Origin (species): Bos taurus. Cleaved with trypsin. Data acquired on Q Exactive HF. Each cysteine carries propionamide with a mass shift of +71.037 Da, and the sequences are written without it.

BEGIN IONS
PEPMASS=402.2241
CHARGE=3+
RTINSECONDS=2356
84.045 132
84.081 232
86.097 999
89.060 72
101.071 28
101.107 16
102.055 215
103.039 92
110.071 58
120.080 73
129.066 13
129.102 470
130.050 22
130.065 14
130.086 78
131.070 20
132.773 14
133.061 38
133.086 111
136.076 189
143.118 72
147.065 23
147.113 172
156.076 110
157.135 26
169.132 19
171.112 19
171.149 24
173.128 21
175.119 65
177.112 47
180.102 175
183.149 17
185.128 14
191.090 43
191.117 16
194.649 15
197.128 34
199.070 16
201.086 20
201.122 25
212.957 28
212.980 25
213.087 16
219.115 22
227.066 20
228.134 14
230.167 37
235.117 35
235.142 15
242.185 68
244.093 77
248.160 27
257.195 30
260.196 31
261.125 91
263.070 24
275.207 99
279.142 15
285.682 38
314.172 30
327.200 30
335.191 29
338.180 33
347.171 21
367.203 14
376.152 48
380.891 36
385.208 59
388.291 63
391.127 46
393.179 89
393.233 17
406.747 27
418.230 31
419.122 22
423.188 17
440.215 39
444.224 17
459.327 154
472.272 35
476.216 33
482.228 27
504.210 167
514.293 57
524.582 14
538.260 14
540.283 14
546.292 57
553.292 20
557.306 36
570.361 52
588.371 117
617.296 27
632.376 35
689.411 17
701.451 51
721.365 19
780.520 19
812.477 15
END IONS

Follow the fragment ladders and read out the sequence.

The precursor has m/z 402.2241 and charge 3+, which gives a neutral mass of 1203.650 Da.

We read the y series from the C-terminus, starting from water plus a proton (19.018):
y1 147.113: +128.095 = K
y2 275.207: +128.094 = K
y3 388.291: +113.084 = L/I
y4 459.327: +71.036 = A
y5 588.371: +129.044 = E
y6 701.451: +113.080 = L/I
How far from the last y ion to MH+? 503.21 = an unread stretch

b series read N-terminus first; origin at a proton (1.007):
b2 261.125: +260.118 = a gap that may be L/I + M(+15.99), or P + Y (this step gives no order)
b3 376.152: +115.027 = D
b4 504.210: +128.058 = Q
b5 617.296: +113.086 = L/I

Together the steps give <gap 260.118>DQLEALKK, with each open stretch written as its mass. L stands for leucine or isoleucine, which have the same mass.

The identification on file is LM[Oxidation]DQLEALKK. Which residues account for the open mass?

260.118: LM[Oxidation], 260.119 by calculation
Whole peptide: calculated 1203.653 Da, measured 1203.650.

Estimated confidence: very high
Ions assigned:
mz,ion
147.11,y1
275.21,y2
388.29,y3
194.65,y3²⁺
459.33,y4
230.17,y4²⁺
588.37,y5
701.45,y6
546.29,y9²⁺
261.13,b2
376.15,b3
504.21,b4
617.30,b5
129.10,y1-H2O
130.09,y1-NH3
257.20,y2-H2O
570.36,y5-H2O
285.68,y5-H2O²⁺
812.48,y7-NH3
406.75,y7-NH3²⁺
514.29,y9-CH4SO²⁺
197.13,b2-CH4SO
440.22,b4-CH4SO
476.22,a4
380.89,prec-CH4SO³⁺
314.17,int LEA
391.13,int M[Oxidation]DQ
84.05,immonium E-H2O
84.08,immonium K-NH3
86.10,immonium L/I
101.07,immonium Q
101.11,immonium K
102.06,immonium E